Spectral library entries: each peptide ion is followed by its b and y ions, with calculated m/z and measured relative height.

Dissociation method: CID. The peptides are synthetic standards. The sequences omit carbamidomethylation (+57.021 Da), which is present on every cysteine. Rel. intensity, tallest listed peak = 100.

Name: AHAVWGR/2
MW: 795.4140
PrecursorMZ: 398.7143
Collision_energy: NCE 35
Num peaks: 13
175.1190 4 y1
209.1033 57 b2
232.1404 3 y2
280.1404 20 b3
294.6663 1 y5^2+
311.6584 1 b6^2+
363.1957 25 y6^2+
379.2088 8 b4
418.2197 14 y3
517.2881 29 y4
565.2881 1 b5
588.3253 100 y5
622.3096 1 b6

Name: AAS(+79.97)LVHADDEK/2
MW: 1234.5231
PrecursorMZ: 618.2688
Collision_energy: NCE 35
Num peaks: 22
276.1554 89 y2
310.0799 7 b3
357.6563 5 y6^2+
391.1823 28 y3
423.1639 2 b4
463.7325 23 y8^2+
480.6948 3 b9^2+
506.2093 14 y4
522.2324 9 b5
545.2161 2 b10^2+
547.2317 58 y9^2+
577.2464 38 y5
582.7502 4 y10^2+
659.2913 13 b6
714.3053 98 y6
730.3284 5 b7
813.3737 34 y7
845.3553 16 b8
926.4578 28 y8
960.3823 100 b9
1089.4248 12 b10
1093.4562 2 y9

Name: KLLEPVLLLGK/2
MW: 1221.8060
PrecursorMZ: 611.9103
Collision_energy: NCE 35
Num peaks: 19
204.1343 8 y2
242.1863 9 b2
317.2183 11 y3
355.2704 6 b3
370.2574 2 y7^2+
430.3024 7 y4
484.3130 19 b4
543.3865 6 y5
547.8628 2 y10^2+
642.4549 3 y6
680.4341 2 b6
739.5076 100 y7
793.5182 8 b7
868.5502 39 y8
906.6023 17 b8
981.6343 95 y9
1019.6863 25 b9
1076.7078 9 b10
1094.7184 80 y10

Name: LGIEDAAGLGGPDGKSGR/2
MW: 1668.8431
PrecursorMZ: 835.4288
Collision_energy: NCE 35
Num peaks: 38
319.1725 6 y3
413.2395 4 b4
415.7094 3 y9^2+
447.2674 3 y4
472.2514 1 y10^2+
500.7621 3 y11^2+
504.2889 100 y5
528.2664 9 b5
536.2807 2 y12^2+
571.7993 7 y13^2+
599.3035 3 b6
619.3158 13 y6
629.3127 9 y14^2+
670.3406 9 b7
676.3463 2 b15^2+
693.8340 14 y15^2+
716.3686 22 y7
727.3621 12 b8
748.3730 2 b17^2+
750.3761 9 y16^2+
773.3900 24 y8
778.8868 6 y17^2+
830.4115 11 y9
840.4462 5 b9
897.4677 6 b10
943.4955 14 y10
954.4891 6 b11
1000.5170 50 y11
1051.5419 3 b12
1071.5542 26 y12
1142.5913 26 y13
1166.5688 26 b13
1223.5902 1 b14
1257.6182 8 y14
1351.6852 4 b15
1386.6608 3 y15
1438.7173 2 b16
1495.7388 3 b17

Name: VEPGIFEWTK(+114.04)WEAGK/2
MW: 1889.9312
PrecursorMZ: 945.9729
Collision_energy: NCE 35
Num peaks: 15
404.2140 1 y4
496.2766 2 b5
590.2933 4 y5
643.3450 1 b6
772.3876 2 b7
831.9174 74 y13^2+
832.4312 100 y6
896.4387 1 y14^2+
933.4789 3 y7
1119.5582 4 y8
1248.6007 4 y9
1301.6525 1 b10
1395.6692 7 y10
1616.7744 1 b12
1662.8275 1 y13

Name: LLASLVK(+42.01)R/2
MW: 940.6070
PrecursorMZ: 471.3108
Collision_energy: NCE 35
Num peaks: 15
175.1190 9 y1
227.1754 34 b2
298.2125 14 b3
345.2245 11 y2
358.2267 15 y6^2+
385.2445 10 b4
414.7687 30 y7^2+
444.2929 50 y3
498.3286 14 b5
557.3770 17 y4
597.3970 5 b6
644.4090 32 y5
715.4461 100 y6
767.5026 7 b7
828.5302 4 y7

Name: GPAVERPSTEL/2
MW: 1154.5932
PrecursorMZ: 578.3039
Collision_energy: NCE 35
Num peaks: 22
226.1186 13 b3
261.1445 2 y2
325.1870 18 b4
362.1922 2 y3
416.2140 1 y7^2+
448.2352 8 b9^2+
449.2242 3 y4
454.2296 12 b5
465.7482 2 y8^2+
501.2667 6 y9^2+
512.7565 100 b10^2+
546.2770 54 y5
549.7931 20 y10^2+
610.3307 49 b6
702.3781 31 y6
707.3835 5 b7
794.4155 9 b8
831.4207 78 y7
895.4632 19 b9
930.4891 23 y8
1001.5262 16 y9
1024.5059 7 b10

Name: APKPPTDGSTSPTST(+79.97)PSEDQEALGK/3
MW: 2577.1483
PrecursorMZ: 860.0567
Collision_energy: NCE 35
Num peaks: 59
296.6763 2 b6^2+
297.1921 7 b3
317.2183 8 y3
354.1898 3 b7^2+
380.6954 3 y7^2+
382.7005 1 b8^2+
388.2554 8 y4
394.2449 2 b4
426.2165 2 b9^2+
445.2167 1 y8^2+
476.7404 2 b10^2+
488.7327 4 y9^2+
491.2976 2 b5
517.2980 8 y5
520.2563 4 b11^2+
537.2591 45 y10^2+
568.7828 2 b12^2+
592.3453 4 b6
619.3066 8 b13^2+
627.7661 5 y11^2+
645.3566 16 y6
662.8226 8 b14^2+
671.2821 7 y12^2+
707.3723 22 b7
721.8060 6 y13^2+
753.3296 9 b15^2+
760.3835 21 y7
764.3937 7 b8
770.3323 74 y14^2+
801.8560 28 b16^2+
813.8484 22 y15^2+
845.3720 4 b17^2+
851.4258 6 b9
889.4261 11 y8
907.8882 3 y17^2+
909.8933 6 b18^2+
936.3989 5 y18^2+
952.4734 8 b10
967.4068 6 b19^2+
976.4582 11 y9
993.9124 3 y19^2+
1031.4360 3 b20^2+
1039.5055 44 b11
1073.5110 100 y10
1092.9626 4 y21^2+
1095.9574 15 b21^2+
1131.4760 18 b22^2+
1136.5582 2 b12
1141.4890 36 y22^2+
1188.0179 10 b23^2+
1205.5365 7 y23^2+
1216.5287 6 b24^2+
1237.6060 16 b13
1254.5249 5 y11
1324.6379 3 b14
1341.5570 6 y12
1442.6046 2 y13
1505.6520 3 b15
1539.6575 3 y14

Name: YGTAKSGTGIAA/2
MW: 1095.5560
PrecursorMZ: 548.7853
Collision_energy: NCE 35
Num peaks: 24
161.0921 9 y2
221.0921 4 b2
322.1397 7 b3
331.1976 1 y4
388.2191 3 y9^2+
393.1768 7 b4
412.2009 3 b9^2+
432.2453 3 y5
438.7429 8 y10^2+
467.2536 1 y11^2+
468.7429 32 b10^2+
489.2667 4 y6
504.2614 100 b11^2+
521.2719 19 b5
576.2988 9 y7
608.3038 3 b6
665.3253 3 b7
704.3937 13 y8
766.3730 5 b8
775.4308 13 y9
823.3945 11 b9
876.4785 11 y10
933.5000 3 y11
936.4785 75 b10